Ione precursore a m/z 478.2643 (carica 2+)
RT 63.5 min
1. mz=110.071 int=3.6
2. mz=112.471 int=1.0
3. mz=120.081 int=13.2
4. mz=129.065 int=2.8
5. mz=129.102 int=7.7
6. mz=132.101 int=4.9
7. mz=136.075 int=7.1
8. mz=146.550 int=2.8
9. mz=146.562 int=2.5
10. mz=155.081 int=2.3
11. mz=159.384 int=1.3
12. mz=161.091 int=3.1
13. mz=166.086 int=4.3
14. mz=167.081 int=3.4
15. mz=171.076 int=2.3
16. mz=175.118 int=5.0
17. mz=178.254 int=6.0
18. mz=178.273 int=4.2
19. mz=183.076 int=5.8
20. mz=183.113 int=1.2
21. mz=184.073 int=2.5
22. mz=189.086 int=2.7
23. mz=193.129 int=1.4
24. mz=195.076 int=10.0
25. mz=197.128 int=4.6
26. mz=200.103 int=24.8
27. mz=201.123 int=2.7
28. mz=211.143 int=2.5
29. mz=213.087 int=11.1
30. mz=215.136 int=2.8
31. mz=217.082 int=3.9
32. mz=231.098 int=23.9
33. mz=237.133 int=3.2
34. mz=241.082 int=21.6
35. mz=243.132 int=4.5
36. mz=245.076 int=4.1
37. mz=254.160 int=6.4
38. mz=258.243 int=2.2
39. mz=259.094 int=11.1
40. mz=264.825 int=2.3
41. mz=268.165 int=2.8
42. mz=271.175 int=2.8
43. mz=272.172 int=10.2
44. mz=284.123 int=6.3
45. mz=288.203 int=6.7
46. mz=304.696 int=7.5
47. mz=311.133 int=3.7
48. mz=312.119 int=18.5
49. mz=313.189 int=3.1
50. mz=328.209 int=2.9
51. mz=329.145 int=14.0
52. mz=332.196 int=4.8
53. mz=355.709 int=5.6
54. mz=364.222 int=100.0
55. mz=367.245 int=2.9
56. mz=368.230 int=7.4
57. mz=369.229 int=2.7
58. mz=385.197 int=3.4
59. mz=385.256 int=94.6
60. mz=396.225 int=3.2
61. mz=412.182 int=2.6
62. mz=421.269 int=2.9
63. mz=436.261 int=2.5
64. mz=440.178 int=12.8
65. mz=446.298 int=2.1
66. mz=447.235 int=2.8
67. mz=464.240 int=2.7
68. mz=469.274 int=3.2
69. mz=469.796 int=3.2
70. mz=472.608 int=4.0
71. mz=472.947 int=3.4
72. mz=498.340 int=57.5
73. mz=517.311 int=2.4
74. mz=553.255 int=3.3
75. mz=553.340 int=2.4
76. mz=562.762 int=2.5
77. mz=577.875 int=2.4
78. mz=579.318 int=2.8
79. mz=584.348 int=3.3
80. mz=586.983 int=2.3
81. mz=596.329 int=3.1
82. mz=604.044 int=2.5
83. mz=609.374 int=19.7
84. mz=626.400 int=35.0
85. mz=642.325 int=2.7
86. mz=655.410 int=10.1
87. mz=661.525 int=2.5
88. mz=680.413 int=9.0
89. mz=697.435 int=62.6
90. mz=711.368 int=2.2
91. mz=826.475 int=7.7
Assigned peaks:
- 132.101: y1+
- 288.203: y2+
- 385.256: y3+
- 498.340: y4+
- 626.400: y5+
- 697.435: y6+
- 826.475: y7+
- 259.094: b2+
- 271.175: y2-NH3+
- 367.245: y3-H2O+
- 368.230: y3-NH3+
- 609.374: y5-NH3+
- 680.413: y6-NH3+
- 241.082: b2-H2O+
- 312.119: b3-H2O+
- 440.178: b4-H2O+
- 553.255: b5-H2O+
- 231.098: a2+
- 200.103: internal AQ
- 211.143: internal LP
- 254.160: internal PR
- 311.133: internal EAQ-H2O
- 313.189: internal AQL
- 329.145: internal EAQ
Proposed peptide: EEAQLPRL
Probability correct: 99%
Precursor mass error: +0.6 ppm | Explained intensity: 56% | Cleavages seen: 7 of 7 | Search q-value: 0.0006 | Protein match: Coiled-coil domain-containing protein 124 (CCDC124, Q96CT7) | Order not shown by the fragments: none

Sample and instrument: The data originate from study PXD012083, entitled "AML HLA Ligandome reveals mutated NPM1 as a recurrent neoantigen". Sample origin: Homo sapiens. Conditions of this sample: clinical group: acute myeloid leukemia; extract: HLA-bound peptides (immunoprecipitation). Protease: none. For these spectra the fragmentation method was HCD.